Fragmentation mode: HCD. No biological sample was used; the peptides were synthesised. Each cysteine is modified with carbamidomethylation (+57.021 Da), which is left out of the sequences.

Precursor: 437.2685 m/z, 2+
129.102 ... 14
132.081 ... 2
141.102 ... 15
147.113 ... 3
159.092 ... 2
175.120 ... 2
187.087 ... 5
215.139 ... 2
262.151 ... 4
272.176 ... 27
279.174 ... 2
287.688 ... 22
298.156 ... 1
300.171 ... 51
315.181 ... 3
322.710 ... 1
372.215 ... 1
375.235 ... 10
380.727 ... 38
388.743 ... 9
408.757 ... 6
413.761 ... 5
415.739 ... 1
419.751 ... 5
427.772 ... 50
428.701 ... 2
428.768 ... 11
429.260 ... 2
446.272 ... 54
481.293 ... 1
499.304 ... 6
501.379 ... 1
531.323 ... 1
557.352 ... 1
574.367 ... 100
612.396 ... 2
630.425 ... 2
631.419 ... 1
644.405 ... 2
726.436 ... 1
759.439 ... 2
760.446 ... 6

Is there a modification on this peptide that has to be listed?
No, nothing to report.

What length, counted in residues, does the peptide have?
It has 7 residues.

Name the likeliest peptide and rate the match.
{"LWKAISR": 0.99}

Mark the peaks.
imm W 159.092
y1 175.120
y2 262.151
a2 272.176
y5-17^2+ 279.174
y5^2+ 287.688
b2 300.171
WK internal 315.181
y6-17^2+ 372.215
y3 375.235
y6^2+ 380.727
y4 446.272
b4-18 481.293
b4 499.304
y5 574.367
y6 760.446